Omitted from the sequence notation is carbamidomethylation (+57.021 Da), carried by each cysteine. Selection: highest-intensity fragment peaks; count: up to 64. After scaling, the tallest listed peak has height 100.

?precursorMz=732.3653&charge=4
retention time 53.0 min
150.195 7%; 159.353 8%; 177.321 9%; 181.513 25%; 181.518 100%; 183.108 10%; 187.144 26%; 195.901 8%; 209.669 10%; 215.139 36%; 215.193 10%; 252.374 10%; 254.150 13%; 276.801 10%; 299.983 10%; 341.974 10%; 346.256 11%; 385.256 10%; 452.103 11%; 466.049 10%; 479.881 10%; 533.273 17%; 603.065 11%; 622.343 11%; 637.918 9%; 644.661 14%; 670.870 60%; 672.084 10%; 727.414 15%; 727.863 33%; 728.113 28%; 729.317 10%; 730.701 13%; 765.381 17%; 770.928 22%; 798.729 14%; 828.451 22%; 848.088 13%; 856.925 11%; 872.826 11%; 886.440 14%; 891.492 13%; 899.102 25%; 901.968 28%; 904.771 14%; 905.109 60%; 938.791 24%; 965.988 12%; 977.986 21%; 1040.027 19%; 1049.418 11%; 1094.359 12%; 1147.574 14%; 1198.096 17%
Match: LTGNFTSQFEM(ox)NSLPSHKYETLPIR
Confidence: fairly high
Molecular formula: C130H200N34O41S | Calculated mass: 2925.4331 Da | Error: -0.3 ppm | Share of listed intensity explained: 33% | Bond coverage: 9 of 24 | Source protein: Uncharacterized protein (CHLRE_11g467561v5, A8JF23) | Residues: 35-59 | Taxon: Chlamydomonas reinhardtii | Observed mass: 2925.432 Da | Order taken from the database: L1-T2, G3-F5, T6-F9, E10-N12, S16-K18, Y19-L22, P23-R25
Peak annotations:
a2	187.144
b2	215.139
b3-H2O	254.150
y3	385.256
b5	533.273
y10²⁺	622.343
y11²⁺	670.870
y12²⁺	727.414
p-H2O⁴⁺	727.863
p-NH3⁴⁺	728.113
y13²⁺	770.928
y20³⁺	798.729
y7	891.492
y23³⁺	904.771
y16²⁺	965.988

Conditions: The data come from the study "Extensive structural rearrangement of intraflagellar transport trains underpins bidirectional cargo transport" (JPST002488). Derived from Chlamydomonas reinhardtii. Experimental condition: strain: CC-4422 (dhc1b-3, mt+); genotype: dhc1b-3 temperature-sensitive dynein-2 heavy chain mutant; material: cilia; treatment: 34 °C for 10 hours, in situ DSSO cross-linking; medium: Tris-acetate-phosphate (TAP); extract: DSSO cross-linked peptides, size exclusion chromatography fraction; fraction: SEC C4. The peptides result from digestion with trypsin. MS used: Orbitrap Eclipse.